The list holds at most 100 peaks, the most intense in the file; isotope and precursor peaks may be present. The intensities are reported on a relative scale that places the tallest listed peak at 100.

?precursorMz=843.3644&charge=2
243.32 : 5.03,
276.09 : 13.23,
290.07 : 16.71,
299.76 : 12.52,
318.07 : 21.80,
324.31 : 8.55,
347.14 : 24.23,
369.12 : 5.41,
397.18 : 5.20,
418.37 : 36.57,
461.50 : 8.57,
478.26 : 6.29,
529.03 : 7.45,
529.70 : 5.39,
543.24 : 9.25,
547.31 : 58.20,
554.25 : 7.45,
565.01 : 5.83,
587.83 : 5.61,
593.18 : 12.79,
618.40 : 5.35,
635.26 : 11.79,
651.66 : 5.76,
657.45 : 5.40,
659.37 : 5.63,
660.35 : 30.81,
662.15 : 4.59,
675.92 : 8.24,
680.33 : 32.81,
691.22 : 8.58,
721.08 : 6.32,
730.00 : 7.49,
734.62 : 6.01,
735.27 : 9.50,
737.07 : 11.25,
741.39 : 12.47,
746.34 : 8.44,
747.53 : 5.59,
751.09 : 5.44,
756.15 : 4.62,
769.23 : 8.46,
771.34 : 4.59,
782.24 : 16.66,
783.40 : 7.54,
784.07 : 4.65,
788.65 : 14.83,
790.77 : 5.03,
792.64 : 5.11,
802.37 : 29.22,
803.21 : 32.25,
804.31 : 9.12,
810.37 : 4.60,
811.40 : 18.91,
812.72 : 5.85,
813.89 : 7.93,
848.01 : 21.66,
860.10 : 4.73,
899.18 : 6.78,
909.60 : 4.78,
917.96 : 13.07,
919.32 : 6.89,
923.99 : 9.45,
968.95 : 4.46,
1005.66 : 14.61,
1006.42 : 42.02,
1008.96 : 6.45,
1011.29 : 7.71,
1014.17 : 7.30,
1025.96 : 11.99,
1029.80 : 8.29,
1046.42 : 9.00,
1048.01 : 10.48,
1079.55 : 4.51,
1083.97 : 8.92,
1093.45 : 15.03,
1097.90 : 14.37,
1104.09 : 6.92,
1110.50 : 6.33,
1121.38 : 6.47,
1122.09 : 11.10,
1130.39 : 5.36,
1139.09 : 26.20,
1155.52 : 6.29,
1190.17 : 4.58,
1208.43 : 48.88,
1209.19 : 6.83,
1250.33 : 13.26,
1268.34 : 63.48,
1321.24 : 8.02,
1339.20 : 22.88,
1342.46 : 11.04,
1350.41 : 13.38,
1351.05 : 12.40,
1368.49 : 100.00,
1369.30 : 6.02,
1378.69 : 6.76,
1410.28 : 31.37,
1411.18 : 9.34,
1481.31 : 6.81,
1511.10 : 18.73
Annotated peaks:
- y2, 276.09
- a2, 290.07
- b2, 318.07
- y3, 347.14
- y4, 418.37
- b3, 478.26
- y5 or y9++, 547.31
- a4, 565.01
- b4, 593.18
- y6, 660.35
- b5-H2O, 662.15
- b5, 680.33
- y12++, 741.39
- y7-H2O, 802.37
- y8, 1006.42
- y9, 1093.45
- b8-H2O, 1121.38
- y10, 1208.43
- b9-H2O, 1250.33
- b9, 1268.34
- y11-H2O, 1350.41
- y11, 1368.49
- y11 M+1, 1369.30
- b11, 1410.28
- b11 M+1, 1411.18
Shortlist: {"[Carbamidomethyl]-M[Oxidation]LC[Carbamidomethyl]DSWC[Carbamidomethyl]IEAATR": 0.90}
Mods: carbamidomethylation on the N-terminus, oxidation on M1, carbamidomethylation on C3 and carbamidomethylation on C7
Molecular formula: C68H108N20O24S3
Cleavages seen: 9 of 12
From protein: Very long-chain specific acyl-CoA dehydrogenase, mitochondrial (Acadvl, P50544)
Organism: Mus musculus
Precursor neutral mass: 1684.714 Da
Stretches of unproven order: W6-C7, I8-E9, T12-R13

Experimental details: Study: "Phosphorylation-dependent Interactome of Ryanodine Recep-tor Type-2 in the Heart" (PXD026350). Organism of origin: Mus musculus. Recorded for this sample: material: heart ventricle lysate. Proteins were subjected to digestion with trypsin. Mass spectrometer LTQ Orbitrap Discovery, fragmentation CID. Low-resolution MS/MS; allow 0.5 m/z on fragment masses.